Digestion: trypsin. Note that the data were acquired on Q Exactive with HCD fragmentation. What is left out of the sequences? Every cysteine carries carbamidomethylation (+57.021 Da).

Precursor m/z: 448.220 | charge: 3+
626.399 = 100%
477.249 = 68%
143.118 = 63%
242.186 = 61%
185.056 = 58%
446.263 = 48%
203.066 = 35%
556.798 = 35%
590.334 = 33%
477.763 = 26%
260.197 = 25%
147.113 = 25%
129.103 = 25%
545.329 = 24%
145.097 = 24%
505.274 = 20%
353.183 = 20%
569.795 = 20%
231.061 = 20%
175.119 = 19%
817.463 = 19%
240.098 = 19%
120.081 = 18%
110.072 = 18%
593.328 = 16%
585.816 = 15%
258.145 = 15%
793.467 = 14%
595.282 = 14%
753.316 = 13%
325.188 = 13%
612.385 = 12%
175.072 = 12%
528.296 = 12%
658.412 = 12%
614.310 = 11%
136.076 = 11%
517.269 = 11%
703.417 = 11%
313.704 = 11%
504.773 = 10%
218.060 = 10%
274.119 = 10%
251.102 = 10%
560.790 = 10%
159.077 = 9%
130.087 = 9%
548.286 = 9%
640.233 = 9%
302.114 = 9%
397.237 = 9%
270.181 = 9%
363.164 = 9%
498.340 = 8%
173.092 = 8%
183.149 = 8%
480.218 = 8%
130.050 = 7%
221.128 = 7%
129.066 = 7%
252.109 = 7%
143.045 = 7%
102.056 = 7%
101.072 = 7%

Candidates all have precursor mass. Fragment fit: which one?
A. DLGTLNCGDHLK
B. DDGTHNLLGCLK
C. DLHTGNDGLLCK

Option: B; peptide: DDGTHNLLGCLK. Matched fragment ions of the b and y series: 3 for A, 12 for B and 5 for C.

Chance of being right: 99%
Identified fragments: 110.072 = H immonium; 129.103 = y1-H2O; 130.087 = y1-NH3; 147.113 = y1; 203.066 = a2; 231.061 = b2; 242.186 = y2-H2O; 260.197 = y2; 477.249 = y4; 477.763 = y8^2; 548.286 = y10-NH3^2; 556.798 = y10^2; 590.334 = y5; 614.310 = y11^2; 640.233 = b6; 703.417 = y6; 753.316 = b7; 817.463 = y7